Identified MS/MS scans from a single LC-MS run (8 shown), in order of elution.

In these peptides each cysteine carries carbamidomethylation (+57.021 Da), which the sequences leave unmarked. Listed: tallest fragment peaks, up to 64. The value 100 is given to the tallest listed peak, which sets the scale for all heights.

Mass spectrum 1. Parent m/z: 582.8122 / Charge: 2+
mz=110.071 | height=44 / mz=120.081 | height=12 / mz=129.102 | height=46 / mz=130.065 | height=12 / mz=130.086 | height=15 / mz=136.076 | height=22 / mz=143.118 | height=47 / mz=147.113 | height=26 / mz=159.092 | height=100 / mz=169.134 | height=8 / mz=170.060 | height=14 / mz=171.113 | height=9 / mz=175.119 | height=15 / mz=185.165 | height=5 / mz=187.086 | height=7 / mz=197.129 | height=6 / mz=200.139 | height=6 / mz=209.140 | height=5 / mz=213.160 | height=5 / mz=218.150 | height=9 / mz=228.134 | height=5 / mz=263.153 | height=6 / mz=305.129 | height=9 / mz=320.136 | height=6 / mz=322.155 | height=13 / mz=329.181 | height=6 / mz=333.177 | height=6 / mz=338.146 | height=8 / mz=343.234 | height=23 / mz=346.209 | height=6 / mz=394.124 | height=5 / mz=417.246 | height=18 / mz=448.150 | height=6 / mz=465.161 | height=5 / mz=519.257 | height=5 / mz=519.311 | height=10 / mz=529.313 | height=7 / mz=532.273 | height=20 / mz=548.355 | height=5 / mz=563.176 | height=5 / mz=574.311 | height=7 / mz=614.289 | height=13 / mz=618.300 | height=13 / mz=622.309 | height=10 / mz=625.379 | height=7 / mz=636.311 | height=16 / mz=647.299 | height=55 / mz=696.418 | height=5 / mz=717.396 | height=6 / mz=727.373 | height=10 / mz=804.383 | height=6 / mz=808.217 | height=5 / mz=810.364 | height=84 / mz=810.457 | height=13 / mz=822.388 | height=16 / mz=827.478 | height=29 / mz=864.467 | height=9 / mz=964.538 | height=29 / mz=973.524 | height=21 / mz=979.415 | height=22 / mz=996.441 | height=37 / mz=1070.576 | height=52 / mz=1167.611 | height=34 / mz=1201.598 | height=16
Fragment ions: y1 at 147.113; y3 at 343.234; y4 at 529.313; y7 at 827.478; y8 at 964.538; b3 at 338.146; b6 at 636.311; b7 at 822.388; y1-H2O at 129.102; y1-NH3 at 130.086; y7-NH3 at 810.457; b3-H2O at 320.136; b6-H2O at 618.300; b7-H2O at 804.383; H immonium at 110.071; W immonium at 159.092
Top hit: EAHGIQWPVK
ID confidence: 99%
Lower-ranked matches: -

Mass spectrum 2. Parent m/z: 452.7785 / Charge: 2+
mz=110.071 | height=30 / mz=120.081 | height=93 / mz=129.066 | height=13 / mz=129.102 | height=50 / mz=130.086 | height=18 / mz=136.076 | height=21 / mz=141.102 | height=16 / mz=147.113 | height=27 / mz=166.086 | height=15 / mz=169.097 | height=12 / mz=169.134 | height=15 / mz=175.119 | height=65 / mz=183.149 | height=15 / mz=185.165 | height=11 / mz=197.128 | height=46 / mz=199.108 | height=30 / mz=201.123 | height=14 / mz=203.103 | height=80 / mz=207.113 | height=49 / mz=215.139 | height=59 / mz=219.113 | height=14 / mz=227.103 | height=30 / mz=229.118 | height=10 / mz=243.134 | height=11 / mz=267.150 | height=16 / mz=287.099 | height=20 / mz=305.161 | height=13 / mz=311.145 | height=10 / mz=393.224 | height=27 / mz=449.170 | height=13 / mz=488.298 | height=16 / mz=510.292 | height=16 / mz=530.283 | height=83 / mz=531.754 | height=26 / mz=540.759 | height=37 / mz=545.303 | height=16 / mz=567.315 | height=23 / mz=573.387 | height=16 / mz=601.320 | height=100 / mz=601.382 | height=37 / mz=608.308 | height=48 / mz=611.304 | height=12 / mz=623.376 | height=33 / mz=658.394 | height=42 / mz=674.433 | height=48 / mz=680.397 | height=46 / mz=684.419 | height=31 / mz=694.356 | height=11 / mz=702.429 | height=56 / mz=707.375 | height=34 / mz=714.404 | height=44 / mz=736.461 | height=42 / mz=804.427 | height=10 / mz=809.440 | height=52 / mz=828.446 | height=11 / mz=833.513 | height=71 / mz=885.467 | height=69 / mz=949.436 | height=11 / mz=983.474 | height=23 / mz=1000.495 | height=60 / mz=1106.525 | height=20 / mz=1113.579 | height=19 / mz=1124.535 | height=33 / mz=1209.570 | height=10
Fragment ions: y1 at 147.113; y4 at 510.292; y5 at 623.376; y6 at 736.461; y7 at 833.513; b2 at 169.097; y1-H2O at 129.102; y1-NH3 at 130.086; a2 at 141.102; Y immonium at 136.076
Top hit: APLLYLSK
ID confidence: 90%
Lower-ranked matches: -

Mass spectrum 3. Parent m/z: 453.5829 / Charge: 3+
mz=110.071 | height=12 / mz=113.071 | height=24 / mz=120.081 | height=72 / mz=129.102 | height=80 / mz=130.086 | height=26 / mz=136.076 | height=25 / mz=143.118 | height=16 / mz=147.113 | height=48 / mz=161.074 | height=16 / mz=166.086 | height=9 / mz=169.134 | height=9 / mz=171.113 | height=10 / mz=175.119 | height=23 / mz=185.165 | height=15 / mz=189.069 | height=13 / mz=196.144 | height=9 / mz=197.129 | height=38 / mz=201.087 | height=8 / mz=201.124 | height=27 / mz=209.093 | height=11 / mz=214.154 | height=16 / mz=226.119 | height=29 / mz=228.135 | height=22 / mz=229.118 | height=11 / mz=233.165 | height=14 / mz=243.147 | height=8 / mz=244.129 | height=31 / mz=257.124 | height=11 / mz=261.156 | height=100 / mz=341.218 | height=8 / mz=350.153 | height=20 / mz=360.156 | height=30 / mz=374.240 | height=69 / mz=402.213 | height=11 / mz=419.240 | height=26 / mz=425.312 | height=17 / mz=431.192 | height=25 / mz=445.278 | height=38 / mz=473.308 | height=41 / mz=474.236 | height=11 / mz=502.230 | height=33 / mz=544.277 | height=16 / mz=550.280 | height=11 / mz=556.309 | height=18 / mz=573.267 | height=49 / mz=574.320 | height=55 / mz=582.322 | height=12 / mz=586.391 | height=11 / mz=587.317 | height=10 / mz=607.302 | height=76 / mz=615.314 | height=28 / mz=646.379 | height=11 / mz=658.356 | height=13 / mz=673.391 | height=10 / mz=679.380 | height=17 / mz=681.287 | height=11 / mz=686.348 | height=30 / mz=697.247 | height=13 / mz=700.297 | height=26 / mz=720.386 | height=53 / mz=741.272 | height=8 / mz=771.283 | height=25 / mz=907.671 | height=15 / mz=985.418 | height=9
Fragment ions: y1 at 147.113; y2 at 261.156; y3 at 374.240; y4 at 445.278; y5 at 574.320; y6 at 673.391; b5 at 544.277; b6 at 615.314; b7 at 686.348; y1-H2O at 129.102; y1-NH3 at 130.086; y2-H2O at 243.147; y2-NH3 at 244.129; y5-H2O at 556.309; a6 at 587.317; a7 at 658.356; internal PFD at 360.156; internal PFDA at 431.192; internal PFDAA at 502.230; internal PFDAAA at 573.267; F immonium at 120.081
Top hit: IPFDAAAVEAINK
ID confidence: 99%
Lower-ranked matches: -

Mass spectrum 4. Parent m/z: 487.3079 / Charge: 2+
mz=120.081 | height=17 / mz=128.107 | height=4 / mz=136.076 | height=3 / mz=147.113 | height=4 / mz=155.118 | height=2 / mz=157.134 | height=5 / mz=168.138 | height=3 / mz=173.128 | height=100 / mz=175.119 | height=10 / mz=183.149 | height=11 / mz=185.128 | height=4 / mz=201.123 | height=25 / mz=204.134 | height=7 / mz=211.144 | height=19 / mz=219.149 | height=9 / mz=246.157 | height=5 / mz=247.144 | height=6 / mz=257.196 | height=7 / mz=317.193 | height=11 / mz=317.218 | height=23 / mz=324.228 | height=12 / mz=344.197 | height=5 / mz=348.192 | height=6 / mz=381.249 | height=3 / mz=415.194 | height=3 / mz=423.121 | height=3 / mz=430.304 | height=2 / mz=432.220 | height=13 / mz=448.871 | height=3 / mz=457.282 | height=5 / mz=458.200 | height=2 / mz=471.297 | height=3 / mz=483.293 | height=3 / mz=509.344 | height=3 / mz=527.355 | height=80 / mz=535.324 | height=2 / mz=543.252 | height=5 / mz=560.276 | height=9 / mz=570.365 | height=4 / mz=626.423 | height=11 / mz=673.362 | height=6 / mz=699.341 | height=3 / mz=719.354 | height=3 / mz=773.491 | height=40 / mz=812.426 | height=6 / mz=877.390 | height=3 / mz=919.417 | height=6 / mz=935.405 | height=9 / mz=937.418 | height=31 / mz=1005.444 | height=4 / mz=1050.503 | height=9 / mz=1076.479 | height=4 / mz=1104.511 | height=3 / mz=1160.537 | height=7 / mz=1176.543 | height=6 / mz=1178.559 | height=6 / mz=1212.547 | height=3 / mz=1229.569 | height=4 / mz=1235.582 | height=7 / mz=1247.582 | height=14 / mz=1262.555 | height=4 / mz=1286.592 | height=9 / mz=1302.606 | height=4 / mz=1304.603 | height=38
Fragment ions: y1 at 147.113; y2 at 204.134; y3 at 317.218; y4 at 430.304; y5 at 527.355; y6 at 626.423; y7 at 773.491; b2 at 201.123; b3 at 348.192; a2 at 173.128; internal PI-CO at 183.149; internal PI at 211.144; internal VF-CO at 219.149; internal VF at 247.144; internal PII at 324.228; internal FVP at 344.197; internal PIIG at 381.249; internal FVPI at 457.282; F immonium at 120.081
Top hit: TVFVPIIGK
ID confidence: 99%
Lower-ranked matches: -

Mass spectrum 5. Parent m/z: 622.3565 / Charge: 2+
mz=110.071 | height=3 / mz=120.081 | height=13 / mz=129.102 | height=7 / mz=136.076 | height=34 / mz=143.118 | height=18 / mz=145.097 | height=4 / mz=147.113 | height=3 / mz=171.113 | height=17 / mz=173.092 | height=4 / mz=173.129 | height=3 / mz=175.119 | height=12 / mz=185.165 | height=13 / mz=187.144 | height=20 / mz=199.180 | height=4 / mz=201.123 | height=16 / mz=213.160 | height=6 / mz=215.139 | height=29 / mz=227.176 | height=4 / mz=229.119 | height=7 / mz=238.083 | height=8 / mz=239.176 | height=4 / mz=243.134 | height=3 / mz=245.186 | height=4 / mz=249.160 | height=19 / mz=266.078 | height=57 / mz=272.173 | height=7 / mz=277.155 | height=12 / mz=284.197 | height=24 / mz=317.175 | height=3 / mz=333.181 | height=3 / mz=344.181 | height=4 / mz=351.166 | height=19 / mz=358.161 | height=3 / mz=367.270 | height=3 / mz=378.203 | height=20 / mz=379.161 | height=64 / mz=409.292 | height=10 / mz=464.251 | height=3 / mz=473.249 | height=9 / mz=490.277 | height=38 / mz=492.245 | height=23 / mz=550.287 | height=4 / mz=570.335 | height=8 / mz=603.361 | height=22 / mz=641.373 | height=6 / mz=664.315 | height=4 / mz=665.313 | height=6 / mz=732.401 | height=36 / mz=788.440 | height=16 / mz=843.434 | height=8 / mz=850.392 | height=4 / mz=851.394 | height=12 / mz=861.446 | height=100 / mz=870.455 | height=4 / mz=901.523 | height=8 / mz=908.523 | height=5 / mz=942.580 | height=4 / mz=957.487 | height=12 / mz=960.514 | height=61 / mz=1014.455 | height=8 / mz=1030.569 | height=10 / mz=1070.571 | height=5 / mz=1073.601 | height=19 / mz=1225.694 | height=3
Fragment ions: y1 at 175.119; y4 at 490.277; y5 at 603.361; y6 at 732.401; y7 at 861.446; y8 at 960.514; y9 at 1073.601; b2 at 171.113; b3 at 284.197; y4-NH3 at 473.249; y7-H2O at 843.434; a2 at 143.118; internal LV-CO at 185.165; internal IL-CO at 199.180; internal VE-CO at 201.123; internal LV at 213.160; internal EI-CO at 215.139; internal IL at 227.176; internal VE at 229.119; internal EI at 243.134; internal VEE at 358.161; F immonium at 120.081
Top hit: GILVEEIPAFR
ID confidence: 99%
Lower-ranked matches: -

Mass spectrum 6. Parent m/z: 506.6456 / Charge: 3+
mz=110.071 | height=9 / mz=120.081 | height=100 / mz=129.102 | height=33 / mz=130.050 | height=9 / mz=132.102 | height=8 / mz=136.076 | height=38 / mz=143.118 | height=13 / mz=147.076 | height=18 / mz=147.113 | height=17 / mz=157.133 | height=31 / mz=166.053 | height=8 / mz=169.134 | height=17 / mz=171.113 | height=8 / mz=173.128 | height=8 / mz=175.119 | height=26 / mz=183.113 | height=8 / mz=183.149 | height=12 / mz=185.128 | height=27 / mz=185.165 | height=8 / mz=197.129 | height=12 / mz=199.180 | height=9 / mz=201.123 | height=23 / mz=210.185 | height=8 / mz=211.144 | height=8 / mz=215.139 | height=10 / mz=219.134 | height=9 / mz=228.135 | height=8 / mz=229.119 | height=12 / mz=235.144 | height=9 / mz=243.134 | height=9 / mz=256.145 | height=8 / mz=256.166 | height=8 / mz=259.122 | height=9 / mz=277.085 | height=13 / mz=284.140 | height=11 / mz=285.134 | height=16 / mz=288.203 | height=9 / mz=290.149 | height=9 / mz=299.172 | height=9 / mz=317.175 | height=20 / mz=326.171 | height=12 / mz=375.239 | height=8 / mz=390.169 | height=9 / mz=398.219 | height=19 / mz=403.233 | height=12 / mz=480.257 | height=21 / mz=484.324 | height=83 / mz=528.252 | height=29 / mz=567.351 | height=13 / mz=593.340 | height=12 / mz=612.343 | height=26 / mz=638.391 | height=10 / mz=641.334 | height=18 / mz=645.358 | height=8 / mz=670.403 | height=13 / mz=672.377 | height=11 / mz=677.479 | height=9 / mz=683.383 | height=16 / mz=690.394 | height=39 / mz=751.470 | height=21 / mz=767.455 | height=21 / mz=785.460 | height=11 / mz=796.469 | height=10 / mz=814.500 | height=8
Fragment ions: y1 at 175.119; y2 at 288.203; y4 at 484.324; y5 at 670.403; y6 at 767.455; b2 at 185.128; b6 at 638.391; b7 at 751.470; b4-NH3^2 at 197.129; a2 at 157.133; internal PLD at 326.171; internal PWPV at 480.257; internal PWPVL at 593.340
Top hit: AIKPLDLPWPVLR
ID confidence: 99%
Lower-ranked matches: -

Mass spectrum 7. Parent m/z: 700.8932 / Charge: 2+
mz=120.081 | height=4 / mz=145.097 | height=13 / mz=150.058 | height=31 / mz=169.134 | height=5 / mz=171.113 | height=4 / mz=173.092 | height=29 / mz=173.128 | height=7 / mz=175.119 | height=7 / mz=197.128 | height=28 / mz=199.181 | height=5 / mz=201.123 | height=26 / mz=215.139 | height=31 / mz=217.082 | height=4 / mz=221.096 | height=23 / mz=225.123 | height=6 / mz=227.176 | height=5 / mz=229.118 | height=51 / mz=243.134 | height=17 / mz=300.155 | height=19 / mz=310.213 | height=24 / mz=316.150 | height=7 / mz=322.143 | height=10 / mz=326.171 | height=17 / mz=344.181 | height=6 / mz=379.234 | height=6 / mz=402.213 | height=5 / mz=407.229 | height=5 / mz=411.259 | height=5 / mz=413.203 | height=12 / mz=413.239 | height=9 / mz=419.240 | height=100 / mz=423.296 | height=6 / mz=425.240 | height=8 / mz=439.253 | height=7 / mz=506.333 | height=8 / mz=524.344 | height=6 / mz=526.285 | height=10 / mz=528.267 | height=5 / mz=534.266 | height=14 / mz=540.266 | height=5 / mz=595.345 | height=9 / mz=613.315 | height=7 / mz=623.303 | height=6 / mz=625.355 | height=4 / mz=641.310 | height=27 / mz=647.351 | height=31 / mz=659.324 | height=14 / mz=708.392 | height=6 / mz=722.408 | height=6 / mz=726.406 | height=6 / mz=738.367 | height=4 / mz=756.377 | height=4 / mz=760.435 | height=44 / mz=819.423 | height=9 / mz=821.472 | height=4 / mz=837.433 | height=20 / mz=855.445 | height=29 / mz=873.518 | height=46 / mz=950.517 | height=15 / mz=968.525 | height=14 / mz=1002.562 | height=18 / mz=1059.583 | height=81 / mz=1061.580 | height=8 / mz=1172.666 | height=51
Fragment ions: y1 at 175.119; y3 at 419.240; y4 at 534.266; y5 at 647.351; y6 at 760.435; y7 at 873.518; y8 at 1002.562; y9 at 1059.583; y10 at 1172.666; b2 at 229.118; b5 at 528.267; y3-NH3 at 402.213; b10-H2O at 1061.580; a2 at 201.123; internal IG at 171.113; internal LI-CO at 199.181; internal EI-CO at 215.139; internal EI-H2O at 225.123; internal LI at 227.176; internal EI at 243.134; internal EIG at 300.155; internal IDP at 326.171; internal IGEL at 413.239; internal IIDP at 439.253; F immonium at 120.081
Top hit: VEIGELIIDPFR
ID confidence: 99%
Lower-ranked matches: -

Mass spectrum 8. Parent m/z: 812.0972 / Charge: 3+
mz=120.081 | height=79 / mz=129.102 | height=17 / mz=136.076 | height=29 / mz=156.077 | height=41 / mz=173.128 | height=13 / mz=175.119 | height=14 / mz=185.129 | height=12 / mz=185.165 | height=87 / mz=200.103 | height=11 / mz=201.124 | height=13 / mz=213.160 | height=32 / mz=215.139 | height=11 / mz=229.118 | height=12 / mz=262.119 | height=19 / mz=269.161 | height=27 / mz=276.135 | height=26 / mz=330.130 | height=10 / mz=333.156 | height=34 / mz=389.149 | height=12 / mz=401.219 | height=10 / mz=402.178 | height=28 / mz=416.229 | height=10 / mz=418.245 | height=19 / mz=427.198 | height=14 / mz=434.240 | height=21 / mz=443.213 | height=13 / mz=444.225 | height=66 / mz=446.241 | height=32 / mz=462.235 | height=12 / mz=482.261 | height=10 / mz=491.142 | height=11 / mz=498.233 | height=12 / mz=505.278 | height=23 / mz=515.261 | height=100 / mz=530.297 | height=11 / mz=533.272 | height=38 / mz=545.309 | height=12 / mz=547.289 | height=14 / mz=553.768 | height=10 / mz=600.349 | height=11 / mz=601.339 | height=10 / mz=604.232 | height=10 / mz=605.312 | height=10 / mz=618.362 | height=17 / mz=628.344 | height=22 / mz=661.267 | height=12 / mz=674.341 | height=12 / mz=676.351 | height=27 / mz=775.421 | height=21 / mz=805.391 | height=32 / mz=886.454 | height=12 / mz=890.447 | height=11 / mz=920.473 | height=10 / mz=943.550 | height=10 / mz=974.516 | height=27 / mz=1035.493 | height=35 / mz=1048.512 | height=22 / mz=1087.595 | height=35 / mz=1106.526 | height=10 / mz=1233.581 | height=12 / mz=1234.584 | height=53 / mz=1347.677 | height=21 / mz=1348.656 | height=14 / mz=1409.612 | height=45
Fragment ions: y5 at 605.312; y6 at 676.351; y7 at 775.421; y9 at 974.516; y10 at 1087.595; b8 at 920.473; b9 at 1035.493; b10 at 1106.526; b10^2 at 553.768; b11 at 1234.584; b12 at 1347.677; b12^2 at 674.341; y1-H2O at 129.102; y8-NH3 at 886.454; internal AEE at 330.130; internal AEEL at 443.213; F immonium at 120.081; Y immonium at 136.076
Top hit: GYRPIFEGDAQIIAQVAEELSK
ID confidence: 90%
Lower-ranked matches: -

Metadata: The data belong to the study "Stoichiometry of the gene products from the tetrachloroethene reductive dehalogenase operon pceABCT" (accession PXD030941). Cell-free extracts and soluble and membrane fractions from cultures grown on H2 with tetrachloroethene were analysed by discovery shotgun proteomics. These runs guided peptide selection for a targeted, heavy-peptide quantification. For digestion, trypsin was used. Acquired on Orbitrap Exploris 480.